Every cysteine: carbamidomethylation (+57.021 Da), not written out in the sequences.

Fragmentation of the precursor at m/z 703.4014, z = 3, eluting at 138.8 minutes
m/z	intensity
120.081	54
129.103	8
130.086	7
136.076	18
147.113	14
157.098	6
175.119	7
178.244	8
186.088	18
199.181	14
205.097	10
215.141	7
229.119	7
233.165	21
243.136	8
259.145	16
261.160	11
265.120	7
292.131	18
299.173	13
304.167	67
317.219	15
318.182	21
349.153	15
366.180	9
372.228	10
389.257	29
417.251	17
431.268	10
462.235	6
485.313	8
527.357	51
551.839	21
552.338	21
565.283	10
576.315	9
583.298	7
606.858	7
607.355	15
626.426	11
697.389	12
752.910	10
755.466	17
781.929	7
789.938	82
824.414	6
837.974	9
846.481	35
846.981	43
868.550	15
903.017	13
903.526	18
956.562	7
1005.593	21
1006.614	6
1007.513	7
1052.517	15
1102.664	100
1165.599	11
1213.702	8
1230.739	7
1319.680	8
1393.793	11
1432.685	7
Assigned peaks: 147.113 y1, 317.219 y3, 527.357 y5, 626.426 y6, 755.466 y7, 868.550 y8, 1102.664 y10, 551.839 y10++, 1393.793 y12, 789.938 y14++, 846.481 y15++, 903.017 y16++, 157.098 b2, 304.167 b3, 417.251 b4, 130.086 y1-NH3, 1213.702 y11-NH3, 606.858 y11-H2O++, 607.355 y11-NH3++, 752.910 y13-NH3++, 837.974 y15-NH3++, 129.103 a2, 389.257 a4, 186.088 internal GQ, 205.097 internal GF, 215.141 internal LE-CO, 229.119 internal EV, 233.165 internal FL-CO, 243.136 internal LE, 261.160 internal FL, 292.131 internal QY, 299.173 internal IGQ, 318.182 internal GFL, 349.153 internal GQY, 431.268 internal GFLI, 462.235 internal IGQY, 576.315 internal PHLEV, 120.081 immonium F, 136.076 immonium Y, 552.338 y10++ isotope, 846.981 y15++ isotope, 903.526 y16++ isotope
Peptide: VGFLIGQYQPHLEVPLGIK - confident, 99%
Error: -0.3 ppm
Intensity explained: 81%
Bond coverage: 12 of 18
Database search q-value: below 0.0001
Precursor neutral mass: 2107.182 Da
Order not fixed by the main ion series: V1-G2, G6-Q7, Y8-Q9, P10-H11, P15-L16, G17-I18

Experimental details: Organism of origin: Caenorhabditis elegans. Sample details: material: whole body; genotype: wild type; treatment: Escherichia coli OP50 (control); time: 12 h post L4 (young adult); medium: peptone-free medium plates. Digested with trypsin. The peptide ions were fragmented by HCD; the mass spectrometer was Orbitrap Fusion Lumos.